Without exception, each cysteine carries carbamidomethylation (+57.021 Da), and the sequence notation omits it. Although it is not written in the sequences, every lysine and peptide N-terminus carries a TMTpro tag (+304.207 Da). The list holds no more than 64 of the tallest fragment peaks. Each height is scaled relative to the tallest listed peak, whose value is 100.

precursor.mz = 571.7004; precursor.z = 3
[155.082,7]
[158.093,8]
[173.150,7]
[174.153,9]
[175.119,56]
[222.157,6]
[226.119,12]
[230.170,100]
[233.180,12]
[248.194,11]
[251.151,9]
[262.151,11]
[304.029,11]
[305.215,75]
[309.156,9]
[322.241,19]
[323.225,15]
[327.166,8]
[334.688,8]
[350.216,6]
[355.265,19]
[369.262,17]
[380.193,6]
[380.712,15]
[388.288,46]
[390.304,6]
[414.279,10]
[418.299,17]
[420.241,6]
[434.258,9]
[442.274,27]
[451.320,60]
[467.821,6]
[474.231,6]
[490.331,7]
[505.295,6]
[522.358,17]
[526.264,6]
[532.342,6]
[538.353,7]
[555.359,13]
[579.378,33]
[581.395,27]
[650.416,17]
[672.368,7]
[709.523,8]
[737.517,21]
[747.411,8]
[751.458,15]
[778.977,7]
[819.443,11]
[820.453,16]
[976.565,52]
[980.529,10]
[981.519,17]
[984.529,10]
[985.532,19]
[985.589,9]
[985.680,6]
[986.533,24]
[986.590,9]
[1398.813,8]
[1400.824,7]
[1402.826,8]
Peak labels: 451.320 y1, 522.358 y2, 579.378 y3, 650.416 y4, 751.458 y5, 737.517 b1, 369.262 b1++, 532.342 b5++, 709.523 a1, 226.119 int(PGA), 327.166 int(PGAT), 305.215 cleaved tag
Plausible peptides:
* KPGATAGAK, 99%
Modified residues: only the fixed ones
Chemical formula: C58[13C]21H136N14[15N]6O20
Calculated monoisotopic mass: 1712.0766 Da
Mass error: +1.6 ppm
Matched intensity: 27%
Bond coverage: 6 of 8
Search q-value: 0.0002
Observed mass: 1712.079 Da
Stretches of unproven order: P2-A4

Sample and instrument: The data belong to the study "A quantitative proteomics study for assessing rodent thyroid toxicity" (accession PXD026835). Sample: Rattus norvegicus. For digestion, trypsin was used. Note that the data were acquired on Q Exactive HF with HCD fragmentation.